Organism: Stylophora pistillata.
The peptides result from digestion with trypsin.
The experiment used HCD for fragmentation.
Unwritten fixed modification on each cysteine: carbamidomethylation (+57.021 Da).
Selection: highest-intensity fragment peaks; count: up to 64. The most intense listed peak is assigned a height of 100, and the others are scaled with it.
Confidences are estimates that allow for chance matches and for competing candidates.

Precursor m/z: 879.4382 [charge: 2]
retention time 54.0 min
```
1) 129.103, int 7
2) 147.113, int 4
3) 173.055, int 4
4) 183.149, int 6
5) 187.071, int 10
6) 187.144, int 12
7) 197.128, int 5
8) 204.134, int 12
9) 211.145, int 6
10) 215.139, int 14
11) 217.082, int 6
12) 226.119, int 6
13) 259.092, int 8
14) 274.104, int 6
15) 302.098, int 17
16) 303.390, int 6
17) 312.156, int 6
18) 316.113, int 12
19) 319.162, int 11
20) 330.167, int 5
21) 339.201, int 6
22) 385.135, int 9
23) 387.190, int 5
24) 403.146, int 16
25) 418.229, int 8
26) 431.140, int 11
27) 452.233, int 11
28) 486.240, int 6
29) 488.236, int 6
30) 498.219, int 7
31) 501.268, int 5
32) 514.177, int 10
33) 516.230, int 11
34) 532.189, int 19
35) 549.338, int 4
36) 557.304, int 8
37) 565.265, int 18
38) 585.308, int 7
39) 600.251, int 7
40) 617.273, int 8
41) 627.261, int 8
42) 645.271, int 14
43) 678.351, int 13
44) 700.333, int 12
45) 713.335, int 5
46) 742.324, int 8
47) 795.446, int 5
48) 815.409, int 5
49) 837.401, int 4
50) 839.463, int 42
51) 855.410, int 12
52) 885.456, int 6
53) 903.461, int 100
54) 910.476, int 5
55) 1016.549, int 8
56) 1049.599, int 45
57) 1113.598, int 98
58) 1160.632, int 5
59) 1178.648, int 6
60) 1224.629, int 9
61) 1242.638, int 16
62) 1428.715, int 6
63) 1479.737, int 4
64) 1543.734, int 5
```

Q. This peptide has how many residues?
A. The peptide is 16 residues long.

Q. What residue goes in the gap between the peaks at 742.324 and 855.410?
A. Gap of 113.086 observed, consistent with residue mass 113.084 for leucine or isoleucine (L/I).

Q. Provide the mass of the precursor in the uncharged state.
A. A neutral mass of 1756.862 Da follows from (m/z − 1.00728) × 2.

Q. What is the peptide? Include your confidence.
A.
- ITDGEEPLPQIM[Oxidation]VDGK [99%]

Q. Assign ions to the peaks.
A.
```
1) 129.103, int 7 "y(1)-H2O"
2) 147.113, int 4 "y(1)"
3) 173.055, int 4 "DG internal"
4) 183.149, int 6 "PL-CO internal"
5) 187.071, int 10 "GE internal"
6) 187.144, int 12 "a(2)"
7) 197.128, int 5 "b(2)-H2O"
8) 204.134, int 12 "y(2)"
9) 211.145, int 6 "PL internal"
10) 215.139, int 14 "b(2)"
11) 217.082, int 6 "TD internal"
12) 226.119, int 6 "PQ internal"
13) 259.092, int 8 "EE internal"
14) 274.104, int 6 "TDG internal"
15) 302.098, int 17 "DGE internal"
16) 303.390, int 6 "n/a"
17) 312.156, int 6 "b(3)-H2O"
18) 316.113, int 12 "GEE internal"
19) 319.162, int 11 "y(3)"
20) 330.167, int 5 "b(3)"
21) 339.201, int 6 "LPQ internal"
22) 385.135, int 9 "n/a"
23) 387.190, int 5 "b(4)"
24) 403.146, int 16 "TDGE internal"
25) 418.229, int 8 "y(4)"
26) 431.140, int 11 "DGEE internal"
27) 452.233, int 11 "y(8)^2+"
28) 486.240, int 6 "PQIM[Oxidation] internal"
29) 488.236, int 6 "a(5)"
30) 498.219, int 7 "b(5)-H2O"
31) 501.268, int 5 "y(5)-CH4SO"
32) 514.177, int 10 "n/a"
33) 516.230, int 11 "b(5)"
34) 532.189, int 19 "n/a"
35) 549.338, int 4 "PLPQI internal"
36) 557.304, int 8 "y(10)^2+"
37) 565.265, int 18 "y(5)"
38) 585.308, int 7 "PQIM[Oxidation]V internal"
39) 600.251, int 7 "n/a"
40) 617.273, int 8 "a(6)"
41) 627.261, int 8 "b(6)-H2O"
42) 645.271, int 14 "b(6)"
43) 678.351, int 13 "y(6)"
44) 700.333, int 12 "PQIM[Oxidation]VD internal"
45) 713.335, int 5 "n/a"
46) 742.324, int 8 "b(7)"
47) 795.446, int 5 "n/a"
48) 815.409, int 5 "n/a"
49) 837.401, int 4 "b(8)-H2O"
50) 839.463, int 42 "y(8)-CH4SO"
51) 855.410, int 12 "b(8)"
52) 885.456, int 6 "y(8)-H2O"
53) 903.461, int 100 "y(8)"
54) 910.476, int 5 "n/a"
55) 1016.549, int 8 "y(9)"
56) 1049.599, int 45 "y(10)-CH4SO"
57) 1113.598, int 98 "y(10)"
58) 1160.632, int 5 "n/a"
59) 1178.648, int 6 "y(11)-CH4SO"
60) 1224.629, int 9 "y(11)-H2O"
61) 1242.638, int 16 "y(11)"
62) 1428.715, int 6 "y(13)"
63) 1479.737, int 4 "y(14)-CH4SO"
64) 1543.734, int 5 "y(14)"
```

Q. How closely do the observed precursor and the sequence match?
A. That is an error of +3.7 ppm, since the calculated m/z is 879.4349.